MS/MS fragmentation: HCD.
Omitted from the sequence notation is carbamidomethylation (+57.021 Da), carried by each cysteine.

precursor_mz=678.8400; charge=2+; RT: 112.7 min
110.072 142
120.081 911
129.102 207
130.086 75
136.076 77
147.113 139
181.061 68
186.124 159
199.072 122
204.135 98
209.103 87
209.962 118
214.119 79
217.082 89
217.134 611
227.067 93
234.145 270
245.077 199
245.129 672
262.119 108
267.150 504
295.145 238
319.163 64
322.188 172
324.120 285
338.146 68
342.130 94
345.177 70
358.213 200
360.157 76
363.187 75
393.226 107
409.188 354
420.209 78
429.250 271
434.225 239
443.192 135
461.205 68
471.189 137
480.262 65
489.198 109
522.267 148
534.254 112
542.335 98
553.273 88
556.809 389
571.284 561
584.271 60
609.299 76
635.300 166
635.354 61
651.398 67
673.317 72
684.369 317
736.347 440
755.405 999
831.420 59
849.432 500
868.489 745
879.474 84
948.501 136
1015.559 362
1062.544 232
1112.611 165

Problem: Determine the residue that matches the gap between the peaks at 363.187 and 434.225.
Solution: Between the peaks lies a gap of 71.038, matching alanine (A), for which the residue mass is 71.037.

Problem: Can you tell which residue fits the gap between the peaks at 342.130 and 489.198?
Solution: Delta = 147.068; match: phenylalanine (F) (residue mass 147.068).

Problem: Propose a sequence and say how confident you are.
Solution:
- EDPFIAIHAESK [fairly high, 90%]

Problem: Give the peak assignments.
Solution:
755.405 → y7
120.081 → immonium F
868.489 → y8
245.129 → internal PF
217.134 → internal PF-CO
571.284 → y5
556.809 → y10 2+
1015.559 → y9
684.369 → y6
324.120 → b3-H2O
429.250 → internal PFIA
234.145 → y2
434.225 → y4
129.102 → y1-H2O
358.213 → internal PFI
245.077 → b2
322.188 → internal AIH
1112.611 → y10
110.072 → immonium H
147.113 → y1
471.189 → b4-H2O
489.198 → b4
393.226 → internal AIHA
542.335 → internal PFIAI
342.130 → b3
227.067 → b2-H2O
217.082 → a2
553.273 → y5-H2O
209.103 → internal HA
360.157 → internal DPF
363.187 → y3
130.086 → y1-NH3
673.317 → b6
345.177 → y3-H2O
338.146 → internal HAE
461.205 → a4
584.271 → b5-H2O

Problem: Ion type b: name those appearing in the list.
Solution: b2, b3, b4 and b6.

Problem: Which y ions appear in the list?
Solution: y1, y2, y3, y4, y5, y6, y7, y8, y9 and y10.

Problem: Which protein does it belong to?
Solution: Pancreatic alpha-amylase (AMY2A, P04746), residues 499 to 510 (not unique: other genes encoding it, 4).